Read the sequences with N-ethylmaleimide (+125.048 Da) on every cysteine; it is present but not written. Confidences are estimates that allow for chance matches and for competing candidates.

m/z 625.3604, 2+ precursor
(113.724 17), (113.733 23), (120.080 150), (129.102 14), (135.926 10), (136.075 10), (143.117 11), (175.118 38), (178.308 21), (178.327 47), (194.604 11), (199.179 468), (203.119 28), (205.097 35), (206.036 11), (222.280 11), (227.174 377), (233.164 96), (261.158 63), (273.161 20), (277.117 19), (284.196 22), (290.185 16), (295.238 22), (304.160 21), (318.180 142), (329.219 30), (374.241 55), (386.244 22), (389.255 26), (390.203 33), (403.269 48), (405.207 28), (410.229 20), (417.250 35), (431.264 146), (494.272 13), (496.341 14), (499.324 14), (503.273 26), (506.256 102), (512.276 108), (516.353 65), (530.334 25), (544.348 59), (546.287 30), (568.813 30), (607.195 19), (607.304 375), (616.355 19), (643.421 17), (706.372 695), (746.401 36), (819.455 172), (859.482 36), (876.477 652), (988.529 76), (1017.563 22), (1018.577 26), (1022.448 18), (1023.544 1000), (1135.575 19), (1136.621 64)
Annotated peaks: 120.08: immonium F, 175.12: y1, 199.18: a2, 205.10: internal-FG, 227.17: b2, 233.16: internal-LF-CO, 261.16: internal-LF, 304.16: y2, 318.18: internal-LFG, 374.24: b3, 403.27: a4, 405.21: y3, 410.23: y7++, 417.25: internal-FGIV, 431.26: b4, 503.27: y9-H2O++, 506.26: y4, 512.28: y9++, 516.35: a5, 544.35: b5, 568.81: y10++, 607.30: y5, 616.36: p-H2O++, 643.42: b6, 706.37: y6, 819.46: y7, 876.48: y8, 1023.54: y9, 1136.62: y10
Interpretation: LLFGIVTTTER [99%]
Formula: C57H96N14O17
Calculated mass: 1248.7078 Da
Mass error: -1.2 ppm
Intensity explained: 87%
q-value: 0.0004
Observed mass: 1248.706 Da
Residues whose order the peaks leave open: none

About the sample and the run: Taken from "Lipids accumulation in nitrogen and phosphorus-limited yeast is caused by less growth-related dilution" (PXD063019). The study covers Yarrowia lipolytica and Rhodotorula toruloides. The sample: strain: IFO0880; material: cells; method: label-free data-dependent acquisition, Orbitrap Fusion Lumos. Peptides were produced with trypsin as the protease. Fragmented using HCD.